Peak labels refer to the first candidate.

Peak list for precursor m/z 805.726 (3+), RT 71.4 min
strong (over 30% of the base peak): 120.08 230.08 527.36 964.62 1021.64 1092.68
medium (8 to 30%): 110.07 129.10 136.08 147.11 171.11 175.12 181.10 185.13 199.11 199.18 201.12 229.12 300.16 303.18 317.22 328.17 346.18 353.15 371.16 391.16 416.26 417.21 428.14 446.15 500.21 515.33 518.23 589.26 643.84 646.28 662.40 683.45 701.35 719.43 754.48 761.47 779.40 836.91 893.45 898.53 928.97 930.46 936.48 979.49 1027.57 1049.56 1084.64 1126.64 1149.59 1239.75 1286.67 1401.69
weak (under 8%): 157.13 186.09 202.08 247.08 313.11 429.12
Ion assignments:
  175.12 y1 +R
  303.18 y2 +Q
  416.26 y3 +I
  515.33 y4 +V
  662.40 y5 +F
  761.47 y6 +V
  898.53 y7 +H
  1027.57 y8 +E
  1126.64 y9 +V
  1286.67 y10 +C[Carbamidomethyl]
  643.84 y10 2+
  1401.69 y11 +D
  701.35 y11 2+
  779.40 y13 2+ +GV
  836.91 y14 2+ +D
  893.45 y15 2+ +L
  928.97 y16 2+ +A
  230.08 b2 +DN
  446.15 b4 +TD
  313.11 b3-H2O
  428.14 b4-H2O
  429.12 b4-NH3
  202.08 a2
  300.16 internal DIA
  110.07 H immonium
  120.08 F immonium
Possible peptides:
- DNTDIALDGVDC[Carbamidomethyl]VEHVFVIQR 99%
Chemical formula: C103H163N29O36S; Intensity explained: 36%; Bonds covered: 17 of 20; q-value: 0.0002; Observed mass: 2414.156 Da; Stretches of unproven order: D1-N2, T3-D4, G9-V10

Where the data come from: Protein digestion was performed with trypsin. MS instrument: Orbitrap Exploris 480 | fragmentation: HCD.